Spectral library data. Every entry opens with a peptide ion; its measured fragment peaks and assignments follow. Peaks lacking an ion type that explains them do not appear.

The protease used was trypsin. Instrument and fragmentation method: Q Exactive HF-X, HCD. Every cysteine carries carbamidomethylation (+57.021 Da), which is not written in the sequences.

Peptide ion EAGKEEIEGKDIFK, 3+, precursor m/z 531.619
x: 102.057; intensity: 0.222; label: a1
x: 120.083; intensity: 0.181; label: F immonium
x: 129.104; intensity: 1.000; label: y1-H2O
x: 130.088; intensity: 0.246; label: y1-NH3
x: 147.115; intensity: 0.328; label: y1
x: 173.094; intensity: 0.131; label: a2
x: 183.079; intensity: 0.074; label: b2-H2O
x: 257.164; intensity: 0.057; label: int(AGK)
x: 294.185; intensity: 0.091; label: y2
x: 354.213; intensity: 0.146; label: y6 2+
x: 368.197; intensity: 0.042; label: b4-H2O
x: 407.271; intensity: 0.086; label: y3
x: 409.730; intensity: 0.060; label: y7-H2O 2+
x: 464.925; intensity: 0.048; label: y12 3+
x: 488.603; intensity: 0.070; label: y13 3+
x: 497.242; intensity: 0.098; label: b5-H2O
x: 515.249; intensity: 0.061; label: b5
x: 522.301; intensity: 0.279; label: y4
x: 525.614; intensity: 0.608; label: parent-H2O 3+
x: 584.787; intensity: 0.134; label: b11-H2O 2+
x: 604.322; intensity: 0.044; label: y10 2+
x: 626.287; intensity: 0.215; label: b6-H2O
x: 696.882; intensity: 0.103; label: y12 2+
x: 707.418; intensity: 0.229; label: y6
x: 739.377; intensity: 0.099; label: b7-H2O
x: 818.450; intensity: 0.048; label: y7-H2O
x: 836.465; intensity: 0.143; label: y7
x: 868.411; intensity: 0.046; label: b8-H2O
How sure: 99%

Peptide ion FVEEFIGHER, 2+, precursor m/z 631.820
x: 110.073; intensity: 0.207; label: H immonium
x: 120.083; intensity: 0.853; label: F immonium
x: 175.121; intensity: 0.296; label: y1
x: 219.152; intensity: 1.000; label: a2
x: 247.147; intensity: 0.318; label: b2
x: 371.195; intensity: 0.103; label: y6-NH3 2+
x: 498.247; intensity: 0.368; label: y4
x: 499.745; intensity: 0.142; label: y8-H2O 2+
x: 508.756; intensity: 0.140; label: y8 2+
x: 611.336; intensity: 0.211; label: y5
x: 758.407; intensity: 0.266; label: y6
x: 887.446; intensity: 0.271; label: y7
x: 1016.494; intensity: 0.638; label: y8
How sure: 99%